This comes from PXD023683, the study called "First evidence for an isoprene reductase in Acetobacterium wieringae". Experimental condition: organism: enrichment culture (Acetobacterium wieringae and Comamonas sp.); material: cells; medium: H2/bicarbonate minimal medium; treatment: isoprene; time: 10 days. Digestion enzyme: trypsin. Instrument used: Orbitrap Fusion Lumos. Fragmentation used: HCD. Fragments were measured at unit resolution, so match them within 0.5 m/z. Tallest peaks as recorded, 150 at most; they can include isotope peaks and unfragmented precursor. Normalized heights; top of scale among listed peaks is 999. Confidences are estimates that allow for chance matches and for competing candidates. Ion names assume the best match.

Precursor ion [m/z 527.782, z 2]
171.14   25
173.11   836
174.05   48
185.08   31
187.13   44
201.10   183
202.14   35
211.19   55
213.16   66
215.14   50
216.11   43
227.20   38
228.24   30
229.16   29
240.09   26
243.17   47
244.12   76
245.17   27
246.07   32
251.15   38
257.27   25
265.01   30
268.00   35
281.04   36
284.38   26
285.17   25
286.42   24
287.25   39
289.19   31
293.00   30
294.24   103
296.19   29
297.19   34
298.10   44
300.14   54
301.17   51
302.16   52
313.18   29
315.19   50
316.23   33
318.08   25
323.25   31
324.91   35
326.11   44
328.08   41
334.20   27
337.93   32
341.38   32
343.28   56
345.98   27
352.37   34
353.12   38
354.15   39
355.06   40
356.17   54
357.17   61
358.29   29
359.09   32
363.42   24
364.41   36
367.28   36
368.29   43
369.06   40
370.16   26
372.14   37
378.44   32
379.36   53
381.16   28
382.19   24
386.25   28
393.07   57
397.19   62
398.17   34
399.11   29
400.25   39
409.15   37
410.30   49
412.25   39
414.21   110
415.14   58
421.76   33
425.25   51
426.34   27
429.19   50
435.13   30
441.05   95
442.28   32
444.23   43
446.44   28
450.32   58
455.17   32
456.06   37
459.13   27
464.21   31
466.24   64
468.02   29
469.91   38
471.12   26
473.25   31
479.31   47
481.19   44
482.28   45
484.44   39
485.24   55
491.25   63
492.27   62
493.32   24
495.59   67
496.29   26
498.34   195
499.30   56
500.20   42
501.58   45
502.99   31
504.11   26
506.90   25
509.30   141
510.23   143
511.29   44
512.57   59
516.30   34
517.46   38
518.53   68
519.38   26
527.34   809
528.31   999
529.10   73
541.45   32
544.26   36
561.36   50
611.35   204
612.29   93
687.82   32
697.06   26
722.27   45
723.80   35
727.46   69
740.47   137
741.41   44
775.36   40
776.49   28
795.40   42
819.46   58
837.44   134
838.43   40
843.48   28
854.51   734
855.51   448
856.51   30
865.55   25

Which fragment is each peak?
  294.24 y2 +FK
  498.34 y4 +GF
  611.35 y5 +L
  740.47 y6 +E
  854.51 y7 +N
  201.10 b2 +SI
  315.19 b3 +N
  444.23 b4 +E
  837.44 y7-NH3
  297.19 b3-H2O
  173.11 a2
  287.25 a3
  499.30 y4 isotope
  612.29 y5 isotope
  741.41 y6 isotope
  838.43 y7-NH3 isotope
  855.51 y7 isotope

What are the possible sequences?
{"SINELGFFK": "99%"}

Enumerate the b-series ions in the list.
b2, b3 and b4.

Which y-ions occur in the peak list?
y2, y4, y5, y6 and y7.

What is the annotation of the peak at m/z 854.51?
m/z 854.51 is y7: the last 7 residues (NELGFFK), charge 1+.